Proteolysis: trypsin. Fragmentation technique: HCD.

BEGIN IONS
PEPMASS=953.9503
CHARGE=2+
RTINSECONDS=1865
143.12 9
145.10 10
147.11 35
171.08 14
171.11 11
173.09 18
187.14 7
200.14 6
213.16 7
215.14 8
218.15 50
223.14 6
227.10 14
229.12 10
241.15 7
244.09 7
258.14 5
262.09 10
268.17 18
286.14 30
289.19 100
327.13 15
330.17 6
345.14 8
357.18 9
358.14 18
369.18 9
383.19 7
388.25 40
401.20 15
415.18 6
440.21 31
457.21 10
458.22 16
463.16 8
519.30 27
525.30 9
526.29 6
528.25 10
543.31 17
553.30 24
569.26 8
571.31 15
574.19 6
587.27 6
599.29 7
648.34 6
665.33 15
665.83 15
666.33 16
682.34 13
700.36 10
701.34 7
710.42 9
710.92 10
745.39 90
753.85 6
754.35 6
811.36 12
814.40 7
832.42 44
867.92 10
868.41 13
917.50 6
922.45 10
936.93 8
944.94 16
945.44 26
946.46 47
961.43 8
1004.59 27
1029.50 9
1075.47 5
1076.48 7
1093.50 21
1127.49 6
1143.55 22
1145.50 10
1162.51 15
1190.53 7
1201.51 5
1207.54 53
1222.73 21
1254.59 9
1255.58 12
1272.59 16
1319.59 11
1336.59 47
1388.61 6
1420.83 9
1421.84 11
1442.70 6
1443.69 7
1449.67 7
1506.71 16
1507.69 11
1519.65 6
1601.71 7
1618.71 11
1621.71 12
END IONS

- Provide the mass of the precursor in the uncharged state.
  1905.886 Da [(m/z − 1.00728) × 2].

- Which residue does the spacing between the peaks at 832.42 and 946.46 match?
  A difference of 114.04 is observed; it matches asparagine (N), residue mass 114.04.

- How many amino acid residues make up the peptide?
  Number of residues: 18.

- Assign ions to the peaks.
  {"y1 +K": 147.11, "y2 +A": 218.15, "y3 +A": 289.19, "y4 +V": 388.25, "y5 +M": 519.30, "y6 +E": 648.34, "y7 +P": 745.39, "y8 +S": 832.42, "y9 +N": 946.46, "y10 +M[Oxidation]": 1093.50, "y11 +N": 1207.54, "y12 +E": 1336.59, "y13 +L": 1449.67, "y14 +G": 1506.71, "y14 2+": 753.85, "y15 +D": 1621.71, "y15 2+": 811.36, "y16 2+ +I": 867.92, "b2 +AT": 173.09, "b4 +ID": 401.20, "b5 +G": 458.22, "b6 +L": 571.31, "b7 +E": 700.36, "b8 +N": 814.40, "b9 +M[Oxidation]": 961.43, "b10 +N": 1075.47, "b11 +S": 1162.51, "b13 +PE": 1388.61, "b14 +M": 1519.65, "b15 +V": 1618.71, "y2-H2O": 200.14, "y10-CH4SO": 1029.50, "y10-NH3": 1076.48, "y11-CH4SO": 1143.55, "y11-NH3": 1190.53, "y12-CH4SO": 1272.59, "y14-CH4SO": 1442.70, "b3-H2O": 268.17, "b4-H2O": 383.19, "b5-H2O": 440.21, "b6-H2O": 553.30, "b7-H2O": 682.34, "a2": 145.10, "a6": 543.31, "prec-H2O 2+": 944.94, "prec-NH3 2+": 945.44, "internal GL-CO": 143.12, "internal GL": 171.11, "internal TI-CO": 187.14, "internal TI": 215.14, "internal PE": 227.10, "internal ID": 229.12, "internal EN": 244.09, "internal NM[Oxidation]": 262.09, "internal IDG": 286.14, "internal TID": 330.17, "internal LEN": 357.18, "internal PEM": 358.14, "internal PEMV": 457.21, "internal NM[Oxidation]NS": 463.16, "internal PEMVA": 528.25, "internal PEMVAA": 599.29, "y14 2+ iso1": 754.35}

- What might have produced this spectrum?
  #1 ATIDGLENM[Oxidation]NSPEMVAAK (confidence 99%)

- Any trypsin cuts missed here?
  No missed sites.

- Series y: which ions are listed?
  y1, y2, y3, y4, y5, y6, y7, y8, y9, y10, y11, y12, y13, y14, y15 and y16.

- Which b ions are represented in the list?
  b2, b4, b5, b6, b7, b8, b9, b10, b11, b13, b14 and b15.